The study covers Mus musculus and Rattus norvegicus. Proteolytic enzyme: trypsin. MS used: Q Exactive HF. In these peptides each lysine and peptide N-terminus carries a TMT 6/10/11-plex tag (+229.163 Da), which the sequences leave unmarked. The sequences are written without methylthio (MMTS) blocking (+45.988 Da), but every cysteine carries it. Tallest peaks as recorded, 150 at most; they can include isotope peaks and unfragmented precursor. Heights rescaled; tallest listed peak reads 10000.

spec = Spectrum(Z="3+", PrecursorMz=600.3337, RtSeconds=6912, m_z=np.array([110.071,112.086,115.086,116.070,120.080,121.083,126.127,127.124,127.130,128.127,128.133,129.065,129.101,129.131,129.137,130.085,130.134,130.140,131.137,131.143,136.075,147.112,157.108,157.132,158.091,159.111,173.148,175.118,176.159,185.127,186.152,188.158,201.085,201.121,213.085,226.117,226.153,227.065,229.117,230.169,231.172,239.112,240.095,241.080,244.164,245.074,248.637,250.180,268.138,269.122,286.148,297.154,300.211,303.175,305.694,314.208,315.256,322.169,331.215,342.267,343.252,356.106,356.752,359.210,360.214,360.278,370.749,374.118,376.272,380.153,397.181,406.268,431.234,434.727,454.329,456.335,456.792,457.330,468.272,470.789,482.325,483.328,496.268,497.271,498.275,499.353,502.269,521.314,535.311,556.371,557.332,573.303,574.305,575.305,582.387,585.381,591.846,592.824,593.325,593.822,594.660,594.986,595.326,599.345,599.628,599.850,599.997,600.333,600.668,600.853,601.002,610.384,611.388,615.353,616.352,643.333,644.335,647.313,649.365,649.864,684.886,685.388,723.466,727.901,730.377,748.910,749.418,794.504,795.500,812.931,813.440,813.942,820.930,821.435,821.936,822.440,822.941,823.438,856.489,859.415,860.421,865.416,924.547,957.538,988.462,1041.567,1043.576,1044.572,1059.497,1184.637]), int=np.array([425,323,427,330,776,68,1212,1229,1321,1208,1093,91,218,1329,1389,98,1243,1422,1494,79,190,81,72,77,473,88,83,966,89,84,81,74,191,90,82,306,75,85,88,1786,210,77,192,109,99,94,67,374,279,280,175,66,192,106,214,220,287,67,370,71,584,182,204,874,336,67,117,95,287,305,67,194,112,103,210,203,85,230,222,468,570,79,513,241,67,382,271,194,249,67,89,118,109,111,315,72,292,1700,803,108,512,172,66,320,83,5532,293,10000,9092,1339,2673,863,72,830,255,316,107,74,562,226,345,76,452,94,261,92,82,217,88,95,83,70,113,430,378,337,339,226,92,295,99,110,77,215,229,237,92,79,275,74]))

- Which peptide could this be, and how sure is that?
  LRQLAEEDLAQQR [almost certain, 99%]

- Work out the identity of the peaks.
  parent+++ 600.333 | parent+++ M+1 600.668 | parent+++ M+2 601.002 | whole tag 230.169 | b8++ 592.824 | reporter ion 131.137 | reporter ion 130.140 | reporter ion 129.137 | reporter ion 129.131 | reporter ion 127.130 | reporter ion 130.134 | reporter ion 127.124 | reporter ion 126.127 | reporter ion 128.127 | reporter ion 128.133 | y1 175.118 | b3-NH3 610.384 | y5 615.353 | b8++ M+1 593.325 | b1 343.252 | b2-NH3 482.325 | b9++ 649.365 | parent-NH3+++ 594.660 | y1-NH3 158.091 | b6++ 470.789 | b4-NH3 723.466 | b2 499.353 | b2++ 250.180 | b10++ 684.886 | Imm-R-NH3 112.086 | y7 859.415 | a1 315.256 | y9 1059.497 | y4 502.269 | y6 730.377 | y5 M+1 616.352 | b7++ 535.311 | y8 988.462 | b9++ M+1 649.864 | b3++ 314.208 | b5-NH3 794.504 | b3-NH3++ 305.694 | whole tag M+1 231.172 | b5++ 406.268 | internal-AE 201.085 | internal-EED-H2O 356.106 | y2-NH3 286.148 | b4++ 370.749 | y3 431.234 | b8++ M+2 593.822 | y2 303.175 | y7 M+1 860.421 | internal-EED 374.118 | b12++ 812.931 | internal-ED 245.074 | b11++ 748.910 | internal-DL-CO 201.121 | internal-DL 229.117 | b5-NH3 M+1 795.500 | internal-ED-H2O 227.065 | internal-LA 185.127 | b11++ M+1 749.418 | reporter ion 131.143 | b2-NH3 M+1 483.328 | internal-LA-CO 157.132 | b10++ M+1 685.388 | b8 1184.637 | b3-NH3 M+1 611.388 | y1-H2O 157.108

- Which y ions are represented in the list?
  y1, y2, y3, y4, y5, y6, y7, y8 and y9.

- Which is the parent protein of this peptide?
  Plectin (Plec, Q9QXS1, Mus musculus), residues 2438 to 2450; the same sequence is also encoded elsewhere (other genes: 1).

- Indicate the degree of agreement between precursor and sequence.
  Theory gives m/z 600.3373; the error is then -6.0 ppm.

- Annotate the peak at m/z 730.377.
  The signal at m/z 730.377 corresponds to y6, namely the last 6 residues (DLAQQR), charge 1+.